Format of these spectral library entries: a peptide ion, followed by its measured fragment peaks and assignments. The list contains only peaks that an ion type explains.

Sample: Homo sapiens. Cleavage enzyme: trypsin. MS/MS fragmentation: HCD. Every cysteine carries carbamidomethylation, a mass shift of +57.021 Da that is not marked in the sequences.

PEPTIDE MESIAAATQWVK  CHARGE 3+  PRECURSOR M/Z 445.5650
173.129, 10000 int SI-CO; 201.124, 8672 int SI; 104.053, 7603 immonium M; 147.113, 6836 y1; 233.096, 6294 a2
261.091, 6089 b2; 661.368, 5767 y5; 432.261, 5361 y3; 130.086, 4707 y1-NH3; 330.112, 4553 b3-H2O
230.114, 4517 int TQ; 129.103, 4290 y1-H2O; 159.092, 4136 immonium W; 856.469, 3848 y8-H2O; 348.123, 3396 b3
732.405, 2947 y6; 714.393, 2903 y6-H2O; 543.295, 2861 y4-NH3; 246.182, 2769 y2; 785.431, 2700 y7-H2O
272.160, 2384 int SIA; 560.320, 2278 y4; 416.194, 2146 int TQW; 101.072, 1715 immonium Q; 283.140, 1521 int ATQ-H2O
542.312, 1509 y4-H2O; 199.072, 1504 int ES-H2O; 254.150, 1493 int SIA-H2O; 443.193, 1487 b4-H2O; 115.087, 1472 int AA-CO
143.082, 1350 int AA; 803.446, 1290 y7; 217.082, 1287 int ES; 357.701, 1142 y6-H2O++; 157.134, 1125 int IA-CO
212.103, 1047 int TQ-H2O; 301.150, 1038 int ATQ; 514.234, 895 b5-H2O; 183.113, 892 int SI-H2O; 185.129, 891 int IA
Certainty: secure